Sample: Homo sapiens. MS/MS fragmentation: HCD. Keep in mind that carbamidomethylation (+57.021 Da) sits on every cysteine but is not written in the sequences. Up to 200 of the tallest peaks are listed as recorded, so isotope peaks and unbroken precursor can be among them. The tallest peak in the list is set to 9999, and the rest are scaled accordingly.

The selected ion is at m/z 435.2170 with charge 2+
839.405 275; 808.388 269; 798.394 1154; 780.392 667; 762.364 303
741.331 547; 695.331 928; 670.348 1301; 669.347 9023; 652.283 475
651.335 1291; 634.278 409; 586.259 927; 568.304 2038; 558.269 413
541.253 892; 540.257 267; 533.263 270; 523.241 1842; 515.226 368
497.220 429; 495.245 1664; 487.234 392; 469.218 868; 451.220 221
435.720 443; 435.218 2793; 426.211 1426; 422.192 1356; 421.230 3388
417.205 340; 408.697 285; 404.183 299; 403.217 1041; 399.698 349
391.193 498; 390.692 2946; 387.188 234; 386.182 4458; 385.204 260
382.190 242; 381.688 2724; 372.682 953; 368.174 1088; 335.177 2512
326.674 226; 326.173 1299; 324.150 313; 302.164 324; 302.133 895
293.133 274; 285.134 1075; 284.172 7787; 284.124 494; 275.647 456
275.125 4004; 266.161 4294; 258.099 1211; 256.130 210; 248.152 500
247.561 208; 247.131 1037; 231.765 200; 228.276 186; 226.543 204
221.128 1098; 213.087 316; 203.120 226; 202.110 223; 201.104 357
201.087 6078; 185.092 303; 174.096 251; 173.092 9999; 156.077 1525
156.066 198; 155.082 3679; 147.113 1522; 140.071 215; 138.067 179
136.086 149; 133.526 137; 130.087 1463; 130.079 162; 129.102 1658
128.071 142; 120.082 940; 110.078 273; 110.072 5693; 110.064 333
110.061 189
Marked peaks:
| m/z | ion |
|---|---|
| 110.072 | Imm-H |
| 120.082 | Imm-F |
| 129.102 | y1-H2O |
| 130.087 | y1-NH3 |
| 147.113 | y1 |
| 173.092 | a2 |
| 174.096 | a2+i |
| 201.087 | b2 |
| 247.131 | int. HH-CO |
| 266.161 | y2-H2O |
| 275.125 | int. HH |
| 284.124 | b3-H2O |
| 284.172 | y2 |
| 285.134 | int. FH |
| 302.133 | b3 |
| 326.173 | y5-H2O(2+) |
| 326.674 | y5-H2O(2+)+i |
| 335.177 | y5(2+) |
| 368.174 | int. TFH-H2O |
| 386.182 | int. TFH |
| 387.188 | int. TFH+i |
| 390.692 | y6-H2O(2+) |
| 391.193 | y6-H2O(2+)+i |
| 399.698 | y6(2+) |
| 403.217 | y3-H2O |
| 421.230 | y3 |
| 422.192 | int. FHH |
| 426.211 | parent-H2O(2+) |
| 435.218 | parent(2+) |
| 435.720 | parent(2+)+i |
| 515.226 | int. ETFH |
| 523.241 | int. TFHH |
| 558.269 | a5 |
| 568.304 | y4 |
| 586.259 | b5 |
| 651.335 | y5-H2O |
| 669.347 | y5 |
| 670.348 | y5+i |
| 798.394 | y6 |
First choice: AETFHHK - very strong
PTMs: none
Calculated mass: 868.4192 Da
Precursor mass error: +0.3 ppm
Explained intensity: 76%
Bond coverage: 6 of 6
From protein: tRNA (34-2'-O)-methyltransferase regulator WDR6 (WDR6, Q9NNW5)
Position in protein: 904-910
Measured neutral mass: 868.419 Da